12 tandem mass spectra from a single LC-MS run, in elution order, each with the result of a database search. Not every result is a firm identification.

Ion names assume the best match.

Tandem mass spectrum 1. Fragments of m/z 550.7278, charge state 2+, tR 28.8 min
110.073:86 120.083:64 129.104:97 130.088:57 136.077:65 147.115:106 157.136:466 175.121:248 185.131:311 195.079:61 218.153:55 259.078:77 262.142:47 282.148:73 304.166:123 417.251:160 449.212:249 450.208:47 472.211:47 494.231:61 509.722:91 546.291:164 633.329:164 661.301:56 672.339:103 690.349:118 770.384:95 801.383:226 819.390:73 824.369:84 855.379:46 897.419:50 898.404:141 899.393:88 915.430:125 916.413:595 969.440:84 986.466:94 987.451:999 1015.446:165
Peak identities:
147.115 y1
262.142 y2
661.301 y5
824.369 y6
130.088 y1-NH3
259.078 b2-H2O
110.073 immonium H
120.083 immonium F
136.077 immonium Y
Possible identities:
- EM(ox)YDFHDK (90%)
Mass error: +11.8 ppm
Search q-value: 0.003

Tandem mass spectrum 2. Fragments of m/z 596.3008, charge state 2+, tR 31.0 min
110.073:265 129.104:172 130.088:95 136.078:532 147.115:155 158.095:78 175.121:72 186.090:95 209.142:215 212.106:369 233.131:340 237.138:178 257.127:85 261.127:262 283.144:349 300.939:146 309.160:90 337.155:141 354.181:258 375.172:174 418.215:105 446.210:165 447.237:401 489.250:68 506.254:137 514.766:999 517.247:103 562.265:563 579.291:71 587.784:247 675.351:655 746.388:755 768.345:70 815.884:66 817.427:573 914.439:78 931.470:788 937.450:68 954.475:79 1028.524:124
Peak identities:
175.121 y1
447.237 y4
562.265 y5
675.351 y6
746.388 y7
817.427 y8
931.470 y9
1028.524 y10
514.766 y10++
261.127 b2
375.172 b3
446.210 b4
517.247 b5
158.095 y1-NH3
914.439 y9-NH3
506.254 y10-NH3++
233.131 a2
418.215 a4
489.250 a5
587.784 prec-NH3++
186.090 int NA
212.106 int PN
257.127 int NAA
283.144 int PNA
354.181 int PNAA
136.078 immonium Y
Possible identities:
- YPNAAIDSQGR (99%)
Mass error: +16.0 ppm
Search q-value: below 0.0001

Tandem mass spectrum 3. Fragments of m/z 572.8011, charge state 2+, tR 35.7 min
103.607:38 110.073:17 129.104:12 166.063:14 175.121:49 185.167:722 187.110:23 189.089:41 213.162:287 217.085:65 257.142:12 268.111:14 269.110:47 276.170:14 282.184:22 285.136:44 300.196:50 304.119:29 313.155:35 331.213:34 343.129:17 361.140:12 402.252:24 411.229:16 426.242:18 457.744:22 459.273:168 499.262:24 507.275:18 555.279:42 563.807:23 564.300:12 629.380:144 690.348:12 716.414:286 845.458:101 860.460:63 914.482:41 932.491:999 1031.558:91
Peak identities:
175.121 y1
276.170 y2
690.348 y6
860.460 y8
499.262 y9++
285.136 b2
257.142 a2
110.073 immonium H
Possible identities:
- FHGIADVETR (90%)
Mass error: +17.8 ppm
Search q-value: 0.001
Likely also present: IVSESGIGAGVR [z=2] - b2 213.162, b3 300.196, y3 331.213, y4 402.252, y5 459.273, y7 629.380, y8 716.414, y9 845.458, y10 932.491, y11 1031.558

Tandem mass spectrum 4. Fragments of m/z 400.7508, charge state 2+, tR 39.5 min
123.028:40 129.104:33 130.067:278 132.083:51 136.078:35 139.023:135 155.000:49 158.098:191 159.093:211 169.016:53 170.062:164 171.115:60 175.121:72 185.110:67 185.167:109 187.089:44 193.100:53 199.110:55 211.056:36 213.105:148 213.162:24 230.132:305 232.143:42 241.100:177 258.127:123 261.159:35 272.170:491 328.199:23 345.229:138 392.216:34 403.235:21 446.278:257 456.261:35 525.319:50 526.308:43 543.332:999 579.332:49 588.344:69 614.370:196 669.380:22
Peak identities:
261.159 y2
588.344 y5
213.162 b2
669.380 y6-H2O
185.167 a2
Possible identities:
- LVDVLNK (80%)

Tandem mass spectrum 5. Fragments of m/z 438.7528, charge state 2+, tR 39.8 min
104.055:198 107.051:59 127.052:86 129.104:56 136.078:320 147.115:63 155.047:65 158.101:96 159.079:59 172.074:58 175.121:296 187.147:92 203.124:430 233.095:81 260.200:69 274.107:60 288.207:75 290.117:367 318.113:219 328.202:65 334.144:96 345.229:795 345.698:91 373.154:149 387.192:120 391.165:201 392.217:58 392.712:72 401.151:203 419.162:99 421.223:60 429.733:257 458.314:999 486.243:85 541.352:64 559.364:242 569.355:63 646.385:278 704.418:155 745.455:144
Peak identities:
147.115 y1
260.200 y2
646.385 y6
745.455 y7
203.124 a2
429.733 prec-H2O++
104.055 immonium M
Possible identities:
- MVDSALIK (98%)
Mass error: +14.1 ppm
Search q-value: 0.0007

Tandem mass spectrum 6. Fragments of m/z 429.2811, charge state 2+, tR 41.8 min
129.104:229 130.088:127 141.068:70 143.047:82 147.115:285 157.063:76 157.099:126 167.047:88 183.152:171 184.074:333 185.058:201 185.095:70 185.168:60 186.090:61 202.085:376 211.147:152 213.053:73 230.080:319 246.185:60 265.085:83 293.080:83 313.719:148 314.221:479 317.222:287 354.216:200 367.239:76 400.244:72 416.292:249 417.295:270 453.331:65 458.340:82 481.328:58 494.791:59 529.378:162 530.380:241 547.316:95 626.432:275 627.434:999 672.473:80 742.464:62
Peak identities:
147.115 y1
246.185 y2
458.340 y4
672.473 y6
186.090 b2
129.104 y1-H2O
130.088 y1-NH3
Possible identities:
- ANTLLVVK (90%)
Mass error: +11.0 ppm
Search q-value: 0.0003
Likely also present: NDPLVGLK [z=2] - b2 230.080, y3 317.222, y4 416.292, y5 529.378, y6 626.432

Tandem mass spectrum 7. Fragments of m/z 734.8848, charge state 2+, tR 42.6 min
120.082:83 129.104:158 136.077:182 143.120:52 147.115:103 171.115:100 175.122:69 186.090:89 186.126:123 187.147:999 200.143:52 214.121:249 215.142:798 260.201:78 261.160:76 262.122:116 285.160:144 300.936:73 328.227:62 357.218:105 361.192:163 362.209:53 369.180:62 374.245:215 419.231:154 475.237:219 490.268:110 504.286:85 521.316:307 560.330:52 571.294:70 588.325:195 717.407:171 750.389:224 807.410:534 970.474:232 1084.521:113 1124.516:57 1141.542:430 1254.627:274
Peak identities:
147.115 y1
261.160 y2
362.209 y3
419.231 y4
490.268 y5
750.389 y7
807.410 y8
970.474 y9
1084.521 y10
1141.542 y11
1254.627 y12
215.142 b2
328.227 b3
129.104 y1-H2O
1124.516 y11-NH3
187.147 a2
143.120 int IG-CO
171.115 int IG
285.160 int IGN
136.077 immonium Y
Possible identities:
- TIIGNYGPYAGTNK (99%)
Mass error: +13.1 ppm
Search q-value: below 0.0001

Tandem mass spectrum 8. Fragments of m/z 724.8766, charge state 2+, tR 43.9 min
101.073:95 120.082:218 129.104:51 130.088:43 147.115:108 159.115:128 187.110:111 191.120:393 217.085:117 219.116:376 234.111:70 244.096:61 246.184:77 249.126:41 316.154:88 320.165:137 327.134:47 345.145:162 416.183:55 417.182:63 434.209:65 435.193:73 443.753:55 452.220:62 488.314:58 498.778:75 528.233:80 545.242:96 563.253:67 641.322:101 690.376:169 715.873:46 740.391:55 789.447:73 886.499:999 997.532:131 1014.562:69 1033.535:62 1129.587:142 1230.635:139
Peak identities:
147.115 y1
246.184 y2
488.314 y4
690.376 y6
789.447 y7
886.499 y8
443.753 y8++
1014.562 y9
1129.587 y10
1230.635 y11
219.116 b2
320.165 b3
435.193 b4
563.253 b5
129.104 y1-H2O
130.088 y1-NH3
997.532 y9-NH3
498.778 y9-H2O++
417.182 b4-H2O
545.242 b5-H2O
191.120 a2
715.873 prec-H2O++
159.115 int VS-CO
187.110 int VS
217.085 int TD
244.096 int DQ
249.126 int FT
327.134 int TDQ-H2O
345.145 int TDQ
528.233 int PVSDE
641.322 int PVSDEI
101.073 immonium Q
120.082 immonium F
Possible identities:
- AFTDQPVSDEIVK (99%)
Mass error: +13.2 ppm
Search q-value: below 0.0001

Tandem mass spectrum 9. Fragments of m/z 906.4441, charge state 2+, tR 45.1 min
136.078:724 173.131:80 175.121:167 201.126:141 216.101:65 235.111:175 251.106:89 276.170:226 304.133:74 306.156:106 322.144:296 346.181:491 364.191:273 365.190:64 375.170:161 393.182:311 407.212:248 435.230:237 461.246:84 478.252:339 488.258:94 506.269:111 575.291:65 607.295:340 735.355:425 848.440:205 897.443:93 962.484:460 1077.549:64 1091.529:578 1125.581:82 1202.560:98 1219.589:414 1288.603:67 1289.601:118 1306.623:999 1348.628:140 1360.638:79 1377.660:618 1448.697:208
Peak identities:
175.121 y1
276.170 y2
407.212 y3
478.252 y4
607.295 y5
735.355 y6
848.440 y7
962.484 y8
1091.529 y9
1219.589 y10
1306.623 y11
1377.660 y12
1448.697 y13
201.126 b2
364.191 b3
435.230 b4
506.269 b5
1202.560 y10-NH3
1288.603 y11-H2O
1289.601 y11-NH3
1360.638 y12-NH3
346.181 b3-H2O
488.258 b5-H2O
575.291 b6-H2O
173.131 a2
897.443 prec-H2O++
216.101 int SQ
235.111 int YA
251.106 int SY
304.133 int SYA-H2O
322.144 int SYA
393.182 int SYAA
136.078 immonium Y
Possible identities:
- LSYAASQENLQEAMTR (99%)
Mass error: +12.0 ppm
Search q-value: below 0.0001

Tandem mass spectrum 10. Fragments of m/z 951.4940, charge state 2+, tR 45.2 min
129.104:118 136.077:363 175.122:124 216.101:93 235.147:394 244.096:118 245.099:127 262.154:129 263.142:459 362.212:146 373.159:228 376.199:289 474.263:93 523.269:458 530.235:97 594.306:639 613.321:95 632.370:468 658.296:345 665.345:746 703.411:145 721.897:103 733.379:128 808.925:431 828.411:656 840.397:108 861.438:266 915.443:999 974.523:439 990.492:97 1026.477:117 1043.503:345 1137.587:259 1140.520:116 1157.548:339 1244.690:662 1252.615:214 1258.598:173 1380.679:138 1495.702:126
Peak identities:
632.370 y6
703.411 y7
1244.690 y12
808.925 y15++
530.235 b5
658.296 b6
129.104 y1-H2O
1252.615 b12-H2O
Possible identities:
- LGDPM(ox)QPETTLAPLSTSK (90%)
Mass error: +14.8 ppm
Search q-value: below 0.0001

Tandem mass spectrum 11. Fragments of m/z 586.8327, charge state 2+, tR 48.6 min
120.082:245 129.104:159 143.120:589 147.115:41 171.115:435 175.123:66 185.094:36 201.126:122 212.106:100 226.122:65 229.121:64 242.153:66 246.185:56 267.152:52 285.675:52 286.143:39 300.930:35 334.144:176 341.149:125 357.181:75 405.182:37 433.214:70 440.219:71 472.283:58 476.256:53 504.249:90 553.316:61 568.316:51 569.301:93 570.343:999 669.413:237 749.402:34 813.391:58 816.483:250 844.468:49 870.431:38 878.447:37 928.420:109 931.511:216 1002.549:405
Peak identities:
175.123 y1
570.343 y5
285.675 y5++
669.413 y6
816.483 y7
931.511 y8
1002.549 y9
171.115 b2
242.153 b3
357.181 b4
504.249 b5
553.316 y5-NH3
143.120 a2
476.256 a5
286.143 int VAD
334.144 int ADF
433.214 int VADF
120.082 immonium F
Possible identities:
- AVADFVPLNAR (99%)
Mass error: +13.5 ppm
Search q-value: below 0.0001

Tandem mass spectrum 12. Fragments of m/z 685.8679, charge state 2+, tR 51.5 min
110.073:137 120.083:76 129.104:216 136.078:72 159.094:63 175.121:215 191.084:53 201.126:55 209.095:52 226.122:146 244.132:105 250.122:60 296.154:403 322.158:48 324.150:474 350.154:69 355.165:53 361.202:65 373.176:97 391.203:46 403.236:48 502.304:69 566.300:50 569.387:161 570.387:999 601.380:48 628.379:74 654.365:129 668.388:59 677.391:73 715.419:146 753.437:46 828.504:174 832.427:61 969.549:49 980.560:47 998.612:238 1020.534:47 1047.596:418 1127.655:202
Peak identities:
566.300 y5
1047.596 y10
324.150 b2
296.154 a2
110.073 immonium H
120.083 immonium F
159.094 immonium W
Possible identities:
- HWPISALSFGQK (60%)

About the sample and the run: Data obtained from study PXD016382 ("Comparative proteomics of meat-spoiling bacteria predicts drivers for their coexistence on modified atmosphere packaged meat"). The sample: material: bacterial cells; medium: meat simulation medium; time: exponential growth phase. Protease for the digest: trypsin. How were the spectra acquired? On Q Exactive HF-X, using HCD.